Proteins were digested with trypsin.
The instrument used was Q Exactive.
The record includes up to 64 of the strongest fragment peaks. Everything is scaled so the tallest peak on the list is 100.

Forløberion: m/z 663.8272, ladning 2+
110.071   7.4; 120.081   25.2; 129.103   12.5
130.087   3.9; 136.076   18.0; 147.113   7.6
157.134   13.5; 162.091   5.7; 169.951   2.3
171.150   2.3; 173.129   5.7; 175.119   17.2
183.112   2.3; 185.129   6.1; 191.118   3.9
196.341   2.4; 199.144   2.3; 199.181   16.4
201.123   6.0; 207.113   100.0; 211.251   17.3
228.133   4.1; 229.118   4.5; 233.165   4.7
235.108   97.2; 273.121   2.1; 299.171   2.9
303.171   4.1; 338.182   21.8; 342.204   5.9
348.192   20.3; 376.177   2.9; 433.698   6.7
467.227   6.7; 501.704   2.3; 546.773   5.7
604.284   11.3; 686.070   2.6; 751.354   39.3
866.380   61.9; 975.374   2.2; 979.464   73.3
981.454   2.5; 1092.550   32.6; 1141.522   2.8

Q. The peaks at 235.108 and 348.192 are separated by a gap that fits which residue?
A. For a gap of 113.084, the match is leucine or isoleucine (L/I), with residue mass 113.084.

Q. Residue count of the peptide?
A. The peptide is 10 residues long.

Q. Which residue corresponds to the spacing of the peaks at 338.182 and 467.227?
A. The observed gap, 129.045, agrees with the residue mass of glutamate (E), 129.043.

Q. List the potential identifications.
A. SFIIDFHEYR [99%]

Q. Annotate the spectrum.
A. 175.119 y1, 338.182 y2, 467.227 y3, 604.284 y4, 751.354 y5, 376.177 y5^2, 866.380 y6, 433.698 y6^2, 979.464 y7, 1092.550 y8, 546.773 y8^2, 235.108 b2, 348.192 b3, 207.113 a2, 201.123 internal ID-CO, 229.118 internal ID, 342.204 internal IID, 110.071 imm. H, 120.081 imm. F, 136.076 imm. Y

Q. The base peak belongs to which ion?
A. mz=207.113; ion=a2; description=the first 2 residues (SF), charge 1+, minus CO

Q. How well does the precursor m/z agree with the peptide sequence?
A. The mass error is -0.4 ppm, as the calculated m/z is 663.8275.

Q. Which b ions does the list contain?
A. b2 and b3.